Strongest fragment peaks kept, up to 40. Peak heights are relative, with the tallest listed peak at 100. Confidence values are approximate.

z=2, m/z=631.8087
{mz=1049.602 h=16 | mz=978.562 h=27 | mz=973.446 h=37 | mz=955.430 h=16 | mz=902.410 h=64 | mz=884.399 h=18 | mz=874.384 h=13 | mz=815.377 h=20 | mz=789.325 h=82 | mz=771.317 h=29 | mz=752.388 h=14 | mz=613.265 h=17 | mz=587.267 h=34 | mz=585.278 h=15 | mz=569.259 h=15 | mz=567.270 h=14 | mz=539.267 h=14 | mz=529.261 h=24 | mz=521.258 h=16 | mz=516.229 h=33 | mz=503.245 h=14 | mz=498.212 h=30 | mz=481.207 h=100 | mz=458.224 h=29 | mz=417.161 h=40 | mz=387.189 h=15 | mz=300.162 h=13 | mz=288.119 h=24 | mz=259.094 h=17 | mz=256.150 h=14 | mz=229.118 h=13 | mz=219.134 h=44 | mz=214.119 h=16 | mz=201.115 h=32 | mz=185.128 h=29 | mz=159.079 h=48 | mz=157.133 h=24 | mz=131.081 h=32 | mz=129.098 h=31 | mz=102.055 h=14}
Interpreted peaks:
y_2: 219.13
b_2: 159.08
b_3: 288.12
b_4: 417.16
b_5: 516.23
b_6: 587.27
b_8: 789.33
b_9: 902.41
b_10: 973.45
b_6-H2O: 569.26
b_8-H2O: 771.32
b_9-H2O: 884.40
b_10-H2O: 955.43
a_2: 131.08
int. IA-CO: 157.13
int. IA: 185.13
int. EV: 229.12
int. EE: 259.09
int. EVAS: 387.19
immonium E: 102.06
Likeliest peptide: SAEEVASDIAALS
Probability correct: 99%
Elemental formula: C52H87N13O23
Calculated monoisotopic mass: 1261.6038 Da
Precursor mass error: -0.7 ppm
Matched intensity: 57%
Bond coverage: 9 of 12
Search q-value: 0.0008
Observed mass: 1261.603 Da

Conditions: The protease here was trypsin.